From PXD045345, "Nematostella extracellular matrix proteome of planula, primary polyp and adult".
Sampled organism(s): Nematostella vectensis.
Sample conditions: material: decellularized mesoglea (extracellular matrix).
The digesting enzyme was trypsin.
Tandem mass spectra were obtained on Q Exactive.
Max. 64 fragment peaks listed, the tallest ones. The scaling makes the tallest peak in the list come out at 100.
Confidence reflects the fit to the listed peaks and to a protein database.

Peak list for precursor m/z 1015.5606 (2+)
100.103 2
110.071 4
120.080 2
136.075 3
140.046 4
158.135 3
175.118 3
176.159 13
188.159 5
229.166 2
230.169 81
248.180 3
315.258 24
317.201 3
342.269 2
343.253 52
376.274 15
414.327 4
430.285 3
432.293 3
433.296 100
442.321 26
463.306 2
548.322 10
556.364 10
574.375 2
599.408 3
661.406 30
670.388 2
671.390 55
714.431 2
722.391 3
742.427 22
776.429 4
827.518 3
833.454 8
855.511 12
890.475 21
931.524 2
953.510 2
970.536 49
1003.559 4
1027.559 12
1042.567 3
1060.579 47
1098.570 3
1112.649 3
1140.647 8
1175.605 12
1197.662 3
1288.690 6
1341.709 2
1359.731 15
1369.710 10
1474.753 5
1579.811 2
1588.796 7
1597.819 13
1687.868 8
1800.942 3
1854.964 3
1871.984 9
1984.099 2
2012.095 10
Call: (tmt)-IVNDALDGLGGDLN(deam)GK(tmt)
Reliability: 0.99
Error: -1.5 ppm
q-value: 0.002
Taxon: Nematostella vectensis
Observed mass: 2029.107 Da
Order taken from the database: none
Peak identities: {"376.274": "y1", "433.296": "y2", "548.322": "y3", "661.406": "y4", "776.429": "y5", "833.454": "y6", "890.475": "y7", "1003.559": "y8", "1060.579": "y9", "1175.605": "y10", "1288.690": "y11", "1359.731": "y12", "1474.753": "y13", "1588.796": "y14", "1687.868": "y15", "343.253": "b1", "442.321": "b2", "556.364": "b3", "671.390": "b4", "742.427": "b5", "855.511": "b6", "970.536": "b7", "1027.559": "b8", "1140.647": "b9", "1197.662": "b10", "1369.710": "b12", "1597.819": "b14", "1042.567": "y9-H2O", "1341.709": "y12-H2O", "953.510": "b7-NH3", "1579.811": "b14-H2O", "315.258": "a1", "414.327": "a2", "714.431": "a5", "827.518": "a6", "1112.649": "a9", "230.169": "whole tag"}